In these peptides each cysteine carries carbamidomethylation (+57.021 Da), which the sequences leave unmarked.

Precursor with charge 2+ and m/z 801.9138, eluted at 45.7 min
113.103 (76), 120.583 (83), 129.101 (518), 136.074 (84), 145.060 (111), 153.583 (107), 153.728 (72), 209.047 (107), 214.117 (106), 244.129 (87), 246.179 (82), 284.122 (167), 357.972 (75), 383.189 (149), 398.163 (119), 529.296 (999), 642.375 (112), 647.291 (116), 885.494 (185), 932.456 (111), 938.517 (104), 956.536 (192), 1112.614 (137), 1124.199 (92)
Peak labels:
246.179	y2
244.129	b2
129.101	y1-H2O
284.122	b3-NH3
136.074	Y immonium
Possible identities: {"KDGSWILEYQHVK": 0.60}
Neutral mass: 1601.813 Da

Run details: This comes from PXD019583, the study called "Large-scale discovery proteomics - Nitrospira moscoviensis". Sample origin: Nitrospira moscoviensis. Sample conditions: run type: fraction series; strain: M-1; genome: NZ_CP011801.1; material: cells; medium: NOB mineral salts medium with nitrite; setting: membrane bioreactor, steady state; extract: soluble protein fraction, high pH reversed-phase fractionated; fraction: high pH fraction 4. Protease: trypsin. The peptides were measured on Q Exactive.